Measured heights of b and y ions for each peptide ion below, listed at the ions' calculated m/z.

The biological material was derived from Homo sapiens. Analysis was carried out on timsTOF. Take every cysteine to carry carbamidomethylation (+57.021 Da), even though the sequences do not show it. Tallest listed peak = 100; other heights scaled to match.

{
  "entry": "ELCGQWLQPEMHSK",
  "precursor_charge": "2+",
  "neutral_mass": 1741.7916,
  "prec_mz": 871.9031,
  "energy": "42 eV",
  "mz": [234.145, 371.204, 403.165, 588.245, 728.340, 774.324, 856.398, 887.408, 969.482, 1155.562],
  "intensity": [100, 54, 13, 27, 18, 40, 9, 15, 25, 14],
  "label": ["y2", "y3", "b3", "b5", "y6", "b6", "y7", "b7", "y8", "y9"]
}

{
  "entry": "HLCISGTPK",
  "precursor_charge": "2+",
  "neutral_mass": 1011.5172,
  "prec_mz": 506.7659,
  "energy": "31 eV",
  "mz": [244.166, 251.150, 345.213, 489.267, 524.265, 602.351, 611.297, 668.318, 762.381, 769.366, 875.466],
  "intensity": [78, 88, 84, 63, 100, 73, 81, 59, 82, 26, 30],
  "label": ["y2", "b2", "y3", "y5", "b4", "y6", "b5", "b6", "y7", "b7", "y8"]
}

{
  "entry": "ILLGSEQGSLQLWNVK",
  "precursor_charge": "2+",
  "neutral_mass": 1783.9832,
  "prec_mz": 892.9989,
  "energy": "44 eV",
  "mz": [227.175, 340.259, 360.224, 397.281, 484.313, 546.303, 613.356, 659.388, 741.414, 787.446, 798.436, 885.468, 900.530, 987.562, 998.552, 1044.584, 1126.610, 1172.642, 1239.694, 1301.685, 1388.717, 1425.774, 1445.738, 1558.822],
  "intensity": [38, 62, 80, 81, 46, 100, 33, 87, 5, 79, 29, 29, 37, 25, 25, 91, 25, 24, 39, 14, 35, 29, 40, 11],
  "label": ["b2", "b3", "y3", "b4", "b5", "y4", "b6", "y5", "b7", "y6", "b8", "b9", "y7", "y8", "b10", "y9", "b11", "y10", "b12", "y11", "y12", "b13", "y13", "y14"]
}

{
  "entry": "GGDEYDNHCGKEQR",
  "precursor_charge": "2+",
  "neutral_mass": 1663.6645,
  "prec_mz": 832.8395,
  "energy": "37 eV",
  "mz": [432.220, 617.337, 637.210, 777.367, 914.426],
  "intensity": [71, 100, 55, 92, 46],
  "label": ["y3", "y5", "b6", "y6", "y7"]
}

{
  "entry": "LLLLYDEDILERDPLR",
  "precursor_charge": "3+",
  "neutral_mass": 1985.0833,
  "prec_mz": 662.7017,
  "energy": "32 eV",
  "mz": [340.259, 385.256, 767.381, 823.923, 880.465],
  "intensity": [81, 100, 91, 82, 68],
  "label": ["b3", "y3", "y12 2+", "y13 2+", "y14 2+"]
}

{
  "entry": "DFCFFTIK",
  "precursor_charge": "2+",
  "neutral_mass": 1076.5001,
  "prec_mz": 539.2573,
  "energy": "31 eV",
  "mz": [361.245, 508.313, 570.202, 655.381, 815.412, 962.480],
  "intensity": [47, 64, 50, 100, 42, 28],
  "label": ["y3", "y4", "b4", "y5", "y6", "y7"]
}

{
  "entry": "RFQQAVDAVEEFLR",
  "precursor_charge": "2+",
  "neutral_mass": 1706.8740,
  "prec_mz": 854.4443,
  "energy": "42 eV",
  "mz": [288.203, 432.235, 435.271, 564.314, 845.426, 863.462, 978.489, 1015.532],
  "intensity": [35, 86, 100, 85, 74, 79, 58, 82],
  "label": ["y2", "b3", "y3", "y4", "b7", "y7", "y8", "b9"]
}

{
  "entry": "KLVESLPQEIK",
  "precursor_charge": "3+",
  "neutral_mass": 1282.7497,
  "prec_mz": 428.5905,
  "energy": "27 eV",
  "mz": [242.186, 260.197, 341.255, 389.239, 470.297, 517.298, 557.329, 569.329, 614.351, 670.413, 727.435],
  "intensity": [89, 89, 52, 100, 70, 38, 19, 70, 67, 45, 21],
  "label": ["b2", "y2", "b3", "y3", "b4", "y4", "b5", "b10 2+", "y5", "b6", "y6"]
}

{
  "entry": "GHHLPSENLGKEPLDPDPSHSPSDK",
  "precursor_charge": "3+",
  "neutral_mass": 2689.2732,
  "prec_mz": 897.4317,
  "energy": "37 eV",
  "mz": [332.147, 445.231, 446.225, 533.744, 650.326, 755.394, 812.908, 854.400, 872.401, 1066.480, 1123.532, 1170.601, 1248.604],
  "intensity": [29, 53, 63, 63, 89, 100, 62, 38, 40, 34, 55, 15, 47],
  "label": ["b3", "b4", "y4", "y10 2+", "b12 2+", "b14 2+", "b15 2+", "y8", "b8", "y10", "y21 2+", "b11", "y23 2+"]
}

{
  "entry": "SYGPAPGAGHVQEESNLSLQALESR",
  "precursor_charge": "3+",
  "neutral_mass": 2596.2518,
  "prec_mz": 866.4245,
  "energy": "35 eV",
  "mz": [251.103, 262.151, 308.124, 391.194, 448.206, 476.214, 504.278, 508.790, 561.770, 573.267, 575.315, 626.291, 673.849, 690.813, 701.325, 703.373, 734.329, 738.370, 791.350, 802.400, 816.457, 847.892, 851.934, 891.408, 895.406, 903.489, 947.950, 984.493, 994.474, 1011.979, 1013.003, 1016.573, 1047.498, 1061.530, 1097.048, 1104.040, 1130.616, 1145.575, 1168.561, 1174.085, 1217.648, 1380.618],
  "intensity": [35, 35, 73, 96, 52, 84, 68, 61, 46, 46, 45, 68, 81, 51, 31, 51, 32, 59, 29, 60, 63, 68, 58, 52, 27, 74, 34, 32, 73, 20, 49, 22, 44, 100, 43, 28, 7, 26, 46, 85, 31, 32],
  "label": ["b2", "y2", "b3", "y3", "b10 2+", "b5", "y4", "y9 2+", "b12 2+", "b6", "y5", "b13 2+", "y12 2+", "b14 2+", "b8", "y6", "b15 2+", "y13 2+", "b16 2+", "y14 2+", "y7", "b17 2+", "y15 2+", "b18 2+", "b10", "y8", "b19 2+", "y18 2+", "b11", "b20 2+", "y19 2+", "y9", "b21 2+", "y20 2+", "y21 2+", "b22 2+", "y10", "y22 2+", "b23 2+", "y23 2+", "y11", "b14"]
}

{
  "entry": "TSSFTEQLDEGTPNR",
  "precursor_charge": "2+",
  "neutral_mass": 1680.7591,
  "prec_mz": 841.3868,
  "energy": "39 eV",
  "mz": [276.119, 386.215, 423.187, 487.262, 524.235, 544.284, 653.278, 673.326, 781.336, 788.353, 894.420, 901.437, 1029.496, 1138.490, 1158.539, 1259.586, 1296.559, 1493.687],
  "intensity": [59, 82, 56, 36, 54, 100, 53, 50, 21, 34, 43, 29, 81, 33, 20, 33, 18, 42],
  "label": ["b3", "y3", "b4", "y4", "b5", "y5", "b6", "y6", "b7", "y7", "b8", "y8", "y9", "b10", "y10", "y11", "b12", "y13"]
}

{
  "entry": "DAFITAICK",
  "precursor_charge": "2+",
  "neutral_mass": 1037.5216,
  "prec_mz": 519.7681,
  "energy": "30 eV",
  "mz": [307.143, 334.140, 420.228, 447.224, 491.265, 592.312, 705.396, 852.465],
  "intensity": [46, 42, 44, 100, 54, 91, 41, 42],
  "label": ["y2", "b3", "y3", "b4", "y4", "y5", "y6", "y7"]
}